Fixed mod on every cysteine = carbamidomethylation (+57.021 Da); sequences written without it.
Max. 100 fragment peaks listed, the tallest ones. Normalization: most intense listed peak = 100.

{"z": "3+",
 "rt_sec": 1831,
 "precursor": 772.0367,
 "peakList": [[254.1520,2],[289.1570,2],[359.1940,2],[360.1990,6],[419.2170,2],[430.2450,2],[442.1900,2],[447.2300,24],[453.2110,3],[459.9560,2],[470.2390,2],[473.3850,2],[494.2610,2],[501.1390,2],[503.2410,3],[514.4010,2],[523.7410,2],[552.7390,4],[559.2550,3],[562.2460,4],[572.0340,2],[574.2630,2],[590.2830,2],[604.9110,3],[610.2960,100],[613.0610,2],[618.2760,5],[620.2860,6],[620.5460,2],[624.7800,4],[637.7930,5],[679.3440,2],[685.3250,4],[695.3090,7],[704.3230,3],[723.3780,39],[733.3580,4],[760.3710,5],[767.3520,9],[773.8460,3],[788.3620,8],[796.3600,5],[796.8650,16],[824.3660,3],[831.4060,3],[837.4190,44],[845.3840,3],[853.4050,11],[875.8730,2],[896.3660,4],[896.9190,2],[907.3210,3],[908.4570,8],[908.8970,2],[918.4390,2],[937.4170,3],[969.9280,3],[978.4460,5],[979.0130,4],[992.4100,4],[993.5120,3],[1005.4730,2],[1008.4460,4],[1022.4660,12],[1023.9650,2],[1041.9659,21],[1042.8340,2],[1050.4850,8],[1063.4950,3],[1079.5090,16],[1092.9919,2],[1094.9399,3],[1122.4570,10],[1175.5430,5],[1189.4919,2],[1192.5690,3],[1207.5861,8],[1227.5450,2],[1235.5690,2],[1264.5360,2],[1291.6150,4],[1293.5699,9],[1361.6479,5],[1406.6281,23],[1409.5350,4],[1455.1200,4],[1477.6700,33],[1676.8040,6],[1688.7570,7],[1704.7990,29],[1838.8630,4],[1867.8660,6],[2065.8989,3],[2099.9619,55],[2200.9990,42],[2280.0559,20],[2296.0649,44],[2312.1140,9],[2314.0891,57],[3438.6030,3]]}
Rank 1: LTGSYYHN[+0.9840]ANLGNANIYSANR
Confidence: 0.95
Also possible: -
Mods: deamidation on N8 | Calculated mass: 2313.0774 Da | Precursor error: +4.7 ppm | Intensity explained: 65% | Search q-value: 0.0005 | Protein match: Porin (SAMN05444388_101124, A0A1M5FVJ1) | Residues: 269-289 | Taxon: Flavobacterium johnsoniae | Observed mass: 2313.088 Da
Fragment ions: 254.15 b3-H2O, 289.16 y2, 359.19 b4, 360.20 y3, 419.22 y7++, 447.23 y4, 503.24 y9-NH3++, 552.74 b10-H2O++, 610.30 y5, 618.28 b11++, 637.79 b12-H2O++, 685.33 b6, 695.31 b13-NH3++, 723.38 y6, 796.36 b15++, 837.42 y7, 896.92 y16++, 908.46 y8, 937.42 b8, 969.93 y17-NH3++, 978.45 y17++, 1005.47 y9-NH3, 1008.45 b9, 1041.97 y19-NH3++, 1050.49 y19++, 1079.51 y10, 1235.57 b11, 1406.63 b13, 1477.67 b14, 1676.80 a16, 1704.80 b16, 1867.87 b17, 2099.96 y19, 2201.00 y20, 2314.09 precursor

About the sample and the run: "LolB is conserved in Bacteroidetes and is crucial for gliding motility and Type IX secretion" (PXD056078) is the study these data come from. Source species: Flavobacterium johnsoniae. Peptides were produced with trypsin as the protease. MS used: timsTOF Pro.